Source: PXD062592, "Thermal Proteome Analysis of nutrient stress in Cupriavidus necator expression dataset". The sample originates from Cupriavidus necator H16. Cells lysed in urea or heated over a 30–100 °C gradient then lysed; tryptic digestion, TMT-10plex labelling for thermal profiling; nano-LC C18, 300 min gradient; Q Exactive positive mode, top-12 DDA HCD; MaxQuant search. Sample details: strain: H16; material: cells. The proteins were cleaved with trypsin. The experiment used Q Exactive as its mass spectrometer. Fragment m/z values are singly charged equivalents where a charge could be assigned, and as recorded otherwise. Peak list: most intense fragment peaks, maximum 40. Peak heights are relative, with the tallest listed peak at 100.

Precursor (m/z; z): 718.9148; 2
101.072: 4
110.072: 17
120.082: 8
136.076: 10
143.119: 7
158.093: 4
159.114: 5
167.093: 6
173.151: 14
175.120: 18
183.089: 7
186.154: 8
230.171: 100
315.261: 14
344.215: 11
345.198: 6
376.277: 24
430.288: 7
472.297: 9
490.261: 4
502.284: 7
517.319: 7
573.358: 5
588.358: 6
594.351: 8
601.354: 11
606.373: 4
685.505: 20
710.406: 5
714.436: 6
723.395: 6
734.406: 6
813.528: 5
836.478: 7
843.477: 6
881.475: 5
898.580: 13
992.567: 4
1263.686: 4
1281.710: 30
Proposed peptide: [TMT6plex]-NTGVIESMK[TMT6plex], 0.99
Formula: C56[13C]8H111N13[15N]2O19S
Theoretical neutral mass: 1435.8110 Da
Matched intensity: 45%
Bonds covered: 7 of 8
From protein: Putative glutamate--cysteine ligase 2 (H16_A3627, Q0K5N7)
Location: 213-221
Taxon: Cupriavidus necator
Measured neutral mass: 1435.815 Da
Ions assigned:
whole tag	230.171
y1	376.277
b1	344.215
b4	601.354
y3	594.351
y5	836.478
b3	502.284
y4	723.395
b5	714.436
b6	843.477
precursor-NH3++	710.406
a4	573.358
y7	992.567